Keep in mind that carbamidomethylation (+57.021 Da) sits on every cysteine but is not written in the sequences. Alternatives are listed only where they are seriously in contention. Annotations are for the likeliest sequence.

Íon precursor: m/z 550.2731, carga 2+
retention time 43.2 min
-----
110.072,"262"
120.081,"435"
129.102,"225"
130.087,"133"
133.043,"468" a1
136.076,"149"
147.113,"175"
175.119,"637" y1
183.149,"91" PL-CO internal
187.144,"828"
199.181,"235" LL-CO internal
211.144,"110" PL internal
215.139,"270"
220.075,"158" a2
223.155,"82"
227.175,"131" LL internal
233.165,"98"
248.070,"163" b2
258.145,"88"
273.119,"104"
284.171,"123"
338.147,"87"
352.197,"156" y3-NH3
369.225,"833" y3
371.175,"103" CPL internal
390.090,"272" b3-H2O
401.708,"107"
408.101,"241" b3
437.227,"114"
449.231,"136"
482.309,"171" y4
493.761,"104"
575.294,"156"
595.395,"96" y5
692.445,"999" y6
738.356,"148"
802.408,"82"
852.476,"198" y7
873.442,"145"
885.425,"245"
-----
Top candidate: CSCPLLPPR [confident]
Chemical formula: C46H78N14O13S2; Calculated mass: 1098.5314 Da; Error: +0.2 ppm; Share of listed intensity explained: 54%; Bond coverage: 6 of 8; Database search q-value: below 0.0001; Organism: Homo sapiens; Residues the ladder does not order: C1-S2

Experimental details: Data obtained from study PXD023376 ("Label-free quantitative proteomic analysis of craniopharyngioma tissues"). The sample is from Homo sapiens. Label-free proteomic comparison of the two craniopharyngioma subtypes, adamantinomatous (ACP) and papillary (PCP), using frozen tumor tissue. Six ACP and six PCP tumors were each analysed by single-run LC-MS/MS to find subtype-associated protein changes. Sample details: material: tumor tissue; clinical group: adamantinomatous craniopharyngioma. The protein sample was treated with trypsin for digestion. MS/MS on Q Exactive Plus, fragmentation by HCD.